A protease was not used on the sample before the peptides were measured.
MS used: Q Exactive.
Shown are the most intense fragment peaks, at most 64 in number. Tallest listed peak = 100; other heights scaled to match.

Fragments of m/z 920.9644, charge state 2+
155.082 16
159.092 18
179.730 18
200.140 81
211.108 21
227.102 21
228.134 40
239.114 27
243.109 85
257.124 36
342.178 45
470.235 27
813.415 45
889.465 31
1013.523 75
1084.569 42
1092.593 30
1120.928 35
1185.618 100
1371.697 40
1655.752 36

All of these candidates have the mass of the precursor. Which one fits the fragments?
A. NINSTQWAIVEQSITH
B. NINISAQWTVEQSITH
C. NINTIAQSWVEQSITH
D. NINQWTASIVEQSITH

D, that is, NINQWTASIVEQSITH.

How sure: 0.99
Assigned peaks: 159.092: immonium W, 200.140: a2+, 211.108: b2-NH3+, 228.134: b2+, 239.114: y2-H2O+, 243.109: internal NQ, 257.124: y2+, 342.178: b3+, 470.235: b4+, 813.415: y7+, 1013.523: y9+, 1084.569: y10+, 1185.618: y11+, 1371.697: y12+